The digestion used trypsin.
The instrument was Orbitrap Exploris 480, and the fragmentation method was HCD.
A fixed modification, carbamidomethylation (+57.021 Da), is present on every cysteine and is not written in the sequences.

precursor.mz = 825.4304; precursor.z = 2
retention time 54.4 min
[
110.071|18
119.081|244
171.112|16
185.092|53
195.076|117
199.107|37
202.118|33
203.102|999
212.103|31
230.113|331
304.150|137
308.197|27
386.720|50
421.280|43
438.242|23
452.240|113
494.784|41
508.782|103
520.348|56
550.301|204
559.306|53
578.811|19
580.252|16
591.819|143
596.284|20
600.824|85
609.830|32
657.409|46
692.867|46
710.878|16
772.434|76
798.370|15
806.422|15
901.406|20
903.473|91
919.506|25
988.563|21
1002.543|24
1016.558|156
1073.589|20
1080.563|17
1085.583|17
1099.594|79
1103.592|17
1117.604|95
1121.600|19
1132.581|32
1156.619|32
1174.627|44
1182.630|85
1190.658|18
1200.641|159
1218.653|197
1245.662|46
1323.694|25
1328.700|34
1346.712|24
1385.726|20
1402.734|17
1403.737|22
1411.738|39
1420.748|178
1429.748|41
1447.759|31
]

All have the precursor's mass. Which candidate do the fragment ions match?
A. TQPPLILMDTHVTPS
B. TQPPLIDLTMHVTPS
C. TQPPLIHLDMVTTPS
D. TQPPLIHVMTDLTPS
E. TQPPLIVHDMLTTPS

Answer: E
How many b and y ions does each candidate match? 8 for A, 8 for B, 9 for C, 8 for D and 11 for E.

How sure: 99%
Interpreted peaks: imm H at 110.071, internal TP-CO at 171.112, y2-H2O at 185.092, internal TP at 199.107, a2 at 202.118, y2 at 203.102, b2-H2O at 212.103, b2 at 230.113, y3 at 304.150, internal PPL at 308.197, internal PPLI at 421.280, internal PPLIV at 520.348, internal PPLIVH at 657.409, y13++ at 710.878, y8 at 901.406, b10 at 1132.581, b11 at 1245.662, y12 at 1323.694, b12-H2O at 1328.700, b12 at 1346.712, y13-H2O at 1402.734, y13-H2O isotope at 1403.737, y13 at 1420.748, b13-H2O at 1429.748, b13 at 1447.759